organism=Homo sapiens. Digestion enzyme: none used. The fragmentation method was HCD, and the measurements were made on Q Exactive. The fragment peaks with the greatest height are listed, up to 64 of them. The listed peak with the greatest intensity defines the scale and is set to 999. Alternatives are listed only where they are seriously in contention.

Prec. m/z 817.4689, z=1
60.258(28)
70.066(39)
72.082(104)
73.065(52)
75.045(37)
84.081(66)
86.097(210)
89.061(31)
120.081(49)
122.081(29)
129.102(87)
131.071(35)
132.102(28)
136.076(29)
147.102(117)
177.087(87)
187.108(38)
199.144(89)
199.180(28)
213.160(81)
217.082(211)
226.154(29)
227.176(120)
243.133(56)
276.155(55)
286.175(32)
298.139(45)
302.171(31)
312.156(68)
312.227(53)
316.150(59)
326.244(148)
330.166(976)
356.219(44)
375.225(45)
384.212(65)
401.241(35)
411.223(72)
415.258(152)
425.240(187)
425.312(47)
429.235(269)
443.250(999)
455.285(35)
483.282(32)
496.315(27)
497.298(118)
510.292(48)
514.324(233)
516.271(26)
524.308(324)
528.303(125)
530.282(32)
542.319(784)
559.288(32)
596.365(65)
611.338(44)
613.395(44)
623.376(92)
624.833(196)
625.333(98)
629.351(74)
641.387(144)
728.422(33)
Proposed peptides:
  SELLVVSA, confident, 99%
Chemical formula: C36H64N8O13 | Calculated monoisotopic mass: 816.4593 Da | Error: +2.9 ppm | Intensity explained: 71% | Backbone bonds with an ion: 6 of 7 | Species: Homo sapiens | Measured neutral mass: 816.462 Da | Order not fixed by the main ion series: S1-E2
Peak annotations:
| m/z | ion |
|---|---|
| 72.082 | immonium V |
| 86.097 | immonium L/I |
| 177.087 | y2 |
| 187.108 | internal-VS |
| 199.144 | internal-VV |
| 199.180 | internal-LL-CO |
| 213.160 | internal-LV |
| 217.082 | b2 |
| 227.176 | internal-LL |
| 243.133 | internal-EL |
| 276.155 | y3 |
| 286.175 | internal-VVS |
| 302.171 | a3 |
| 312.227 | internal-LVV |
| 326.244 | internal-LLV |
| 330.166 | b3 |
| 356.219 | internal-ELL |
| 375.225 | y4 |
| 415.258 | a4 |
| 425.240 | b4-H2O |
| 425.312 | internal-LLVV |
| 443.250 | b4 |
| 455.285 | internal-ELLV |
| 514.324 | a5 |
| 524.308 | b5-H2O |
| 542.319 | b5 |
| 613.395 | a6 |
| 623.376 | b6-H2O |
| 641.387 | b6 |
| 728.422 | b7 |